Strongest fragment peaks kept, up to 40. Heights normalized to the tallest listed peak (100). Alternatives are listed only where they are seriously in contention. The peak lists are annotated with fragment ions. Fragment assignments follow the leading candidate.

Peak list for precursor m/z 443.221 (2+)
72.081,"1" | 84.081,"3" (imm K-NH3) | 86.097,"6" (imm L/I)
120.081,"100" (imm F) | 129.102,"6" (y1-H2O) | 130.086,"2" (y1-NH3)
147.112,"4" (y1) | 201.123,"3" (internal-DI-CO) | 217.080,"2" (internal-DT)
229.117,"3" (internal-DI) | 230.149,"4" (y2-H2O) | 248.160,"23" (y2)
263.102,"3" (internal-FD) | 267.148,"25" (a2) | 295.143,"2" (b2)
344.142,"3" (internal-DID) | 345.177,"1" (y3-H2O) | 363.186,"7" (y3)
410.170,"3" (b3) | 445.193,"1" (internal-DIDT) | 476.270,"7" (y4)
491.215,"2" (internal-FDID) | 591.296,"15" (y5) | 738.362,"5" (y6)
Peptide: FFDIDTK
Match confidence: high
Modified residues: none
Calculated mass: 884.4280 Da
Explained intensity: 100%
Organism: Bacillus atrophaeus
Order taken from the database: none

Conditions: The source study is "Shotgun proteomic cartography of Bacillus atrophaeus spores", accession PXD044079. Biological source: Bacillus atrophaeus ATCC 9372. The sample: strain: ATCC 9372; material: spores; extract: SDS-PAGE single band, trypsin digest. Peptides were produced with trypsin as the protease. Instrument used: Q Exactive HF.